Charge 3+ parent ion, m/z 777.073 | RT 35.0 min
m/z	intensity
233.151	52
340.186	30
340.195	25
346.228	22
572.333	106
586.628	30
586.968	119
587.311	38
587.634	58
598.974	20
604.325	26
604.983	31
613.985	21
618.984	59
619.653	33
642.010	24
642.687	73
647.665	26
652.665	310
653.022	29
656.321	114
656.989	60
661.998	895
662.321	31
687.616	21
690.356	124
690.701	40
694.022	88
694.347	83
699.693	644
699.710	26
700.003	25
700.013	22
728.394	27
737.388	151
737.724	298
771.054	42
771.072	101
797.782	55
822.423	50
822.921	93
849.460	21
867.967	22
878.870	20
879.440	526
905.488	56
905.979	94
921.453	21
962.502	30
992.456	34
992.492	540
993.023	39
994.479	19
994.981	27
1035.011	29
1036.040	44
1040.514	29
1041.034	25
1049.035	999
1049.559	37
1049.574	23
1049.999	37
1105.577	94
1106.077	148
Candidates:
* [Acetyl]-MNPDLRKERAAATFNPELIT [0.90]
Modified residues: acetylation on the N-terminus; Monoisotopic mass: 2328.1896 Da; Share of listed intensity explained: 39%; Bonds covered: 5 of 19; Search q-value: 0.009; Neutral mass: 2328.197 Da; Residues whose order the peaks leave open: M1-F14, P16-E17
Peak assignments: y2 = 233.151, y5 = 572.333, b14++ = 822.423, b15++ = 879.440, b17++ = 992.492, b18++ = 1049.035, b19++ = 1105.577, b18-NH3++ = 1040.514, precursor-H2O+++ = 771.072, internal PEL = 340.186, b14++ isotope = 822.921, b19++ isotope = 1106.077

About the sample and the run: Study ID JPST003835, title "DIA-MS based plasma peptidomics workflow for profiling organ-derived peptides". Material from Mus musculus was analysed. Experimental condition: material: liver; extract: endogenous peptide extract. Undigested sample; no protease applied. Data acquired on timsTOF HT.